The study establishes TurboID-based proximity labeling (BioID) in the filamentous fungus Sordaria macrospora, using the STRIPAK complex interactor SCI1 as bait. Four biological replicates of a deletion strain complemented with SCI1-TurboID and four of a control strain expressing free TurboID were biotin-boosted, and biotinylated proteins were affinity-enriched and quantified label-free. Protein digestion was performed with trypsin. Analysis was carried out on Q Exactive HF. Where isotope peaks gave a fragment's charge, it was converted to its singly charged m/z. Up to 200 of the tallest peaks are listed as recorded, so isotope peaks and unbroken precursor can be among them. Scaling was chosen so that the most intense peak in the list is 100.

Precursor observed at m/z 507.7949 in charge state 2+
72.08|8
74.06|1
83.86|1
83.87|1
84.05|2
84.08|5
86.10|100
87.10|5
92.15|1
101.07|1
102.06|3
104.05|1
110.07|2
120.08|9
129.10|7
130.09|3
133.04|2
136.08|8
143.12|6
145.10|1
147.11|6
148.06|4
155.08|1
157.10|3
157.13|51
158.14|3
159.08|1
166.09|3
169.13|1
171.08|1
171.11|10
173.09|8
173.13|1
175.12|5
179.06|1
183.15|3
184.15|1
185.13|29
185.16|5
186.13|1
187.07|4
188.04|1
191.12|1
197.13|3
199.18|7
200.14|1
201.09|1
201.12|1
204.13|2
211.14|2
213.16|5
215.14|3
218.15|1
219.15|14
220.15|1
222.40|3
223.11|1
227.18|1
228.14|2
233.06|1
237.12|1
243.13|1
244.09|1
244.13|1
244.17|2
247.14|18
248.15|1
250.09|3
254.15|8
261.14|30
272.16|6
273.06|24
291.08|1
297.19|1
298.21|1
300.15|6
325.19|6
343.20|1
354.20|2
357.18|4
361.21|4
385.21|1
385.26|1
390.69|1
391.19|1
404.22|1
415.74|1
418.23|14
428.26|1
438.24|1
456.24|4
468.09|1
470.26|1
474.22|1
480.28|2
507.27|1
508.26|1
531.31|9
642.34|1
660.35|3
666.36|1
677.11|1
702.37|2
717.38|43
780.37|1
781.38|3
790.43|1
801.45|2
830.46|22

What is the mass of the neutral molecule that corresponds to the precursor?
1013.575 Da = 2 × (m/z − 1.00728).

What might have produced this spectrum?
* ALIGEIGVDK | 99%

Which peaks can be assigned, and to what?
72.08 (immonium V), 84.05 (immonium E-H2O), 84.08 (immonium K-NH3), 86.10 (immonium L/I), 87.10 (immonium L/I M+1), 102.06 (immonium E), 129.10 (y1-H2O), 130.09 (y1-NH3), 143.12 (int IG-CO), 147.11 (y1), 157.10 (int GV), 157.13 (a2), 158.14 (a2 M+1), 159.08 (int GE-CO), 171.11 (int IG), 185.13 (b2), 186.13 (b2 M+1), 187.07 (int GE), 199.18 (int LI-CO), 215.14 (int EI-CO), 227.18 (int LI), 243.13 (int EI), 244.13 (y2-H2O), 298.21 (b3), 300.15 (int IGE), 343.20 (y3-H2O), 357.18 (int GEIG), 361.21 (y3), 415.74 (y8++), 418.23 (y4), 531.31 (y5), 642.34 (y6-H2O), 660.35 (y6), 717.38 (y7), 830.46 (y8)

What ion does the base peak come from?
m/z 86.10 corresponds to immonium L/I, i.e. the immonium ion of leucine or isoleucine.

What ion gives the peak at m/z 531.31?
What appears at m/z 531.31 is y5, namely the last 5 residues (IGVDK), charge 1+.

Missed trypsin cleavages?
Zero missed sites.

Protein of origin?
Cut9 interacting protein Scn1 (SMACR_01680, A0A8S8ZYQ2), residues 173 to 182.